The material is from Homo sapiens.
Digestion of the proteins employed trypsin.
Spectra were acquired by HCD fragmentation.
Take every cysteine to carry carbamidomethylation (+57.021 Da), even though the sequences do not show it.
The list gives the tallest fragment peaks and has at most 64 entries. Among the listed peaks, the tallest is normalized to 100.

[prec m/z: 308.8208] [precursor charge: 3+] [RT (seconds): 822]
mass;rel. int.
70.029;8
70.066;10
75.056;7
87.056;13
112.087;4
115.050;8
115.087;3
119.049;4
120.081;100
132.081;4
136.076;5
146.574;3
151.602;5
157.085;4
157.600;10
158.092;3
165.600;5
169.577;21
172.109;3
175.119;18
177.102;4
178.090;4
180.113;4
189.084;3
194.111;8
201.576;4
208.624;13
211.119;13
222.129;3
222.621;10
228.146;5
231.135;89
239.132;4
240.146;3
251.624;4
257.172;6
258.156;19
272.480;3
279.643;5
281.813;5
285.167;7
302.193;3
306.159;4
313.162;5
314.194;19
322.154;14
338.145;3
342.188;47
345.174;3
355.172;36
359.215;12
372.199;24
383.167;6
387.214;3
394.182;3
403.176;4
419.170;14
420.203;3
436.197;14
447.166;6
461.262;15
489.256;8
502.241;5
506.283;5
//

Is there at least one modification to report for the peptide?
Yes. To report: methylation on R2 and oxidation on M7.

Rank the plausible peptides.
1. GR[Methyl]GGFNM[Oxidation]R | secure

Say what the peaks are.
175.119 -> y1, 322.154 -> y2, 436.197 -> y3, 228.146 -> b2, 285.167 -> b3, 342.188 -> b4, 489.256 -> b5, 158.092 -> y1-NH3, 258.156 -> y2-CH4SO, 372.199 -> y3-CH4SO, 419.170 -> y3-NH3, 211.119 -> b2-NH3, 257.172 -> a3, 314.194 -> a4, 461.262 -> a5, 87.056 -> immonium N, 112.087 -> immonium R-NH3, 120.081 -> immonium F

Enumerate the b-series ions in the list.
b2, b3, b4 and b5.

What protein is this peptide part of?
Heterogeneous nuclear ribonucleoprotein U (HNRNPU, Q00839), residues 708 to 715.

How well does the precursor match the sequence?
The calculated value is m/z 308.8205, and the resulting error is +1.1 ppm.

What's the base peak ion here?
m/z 120.081 is due to immonium F, that is, the immonium ion of phenylalanine.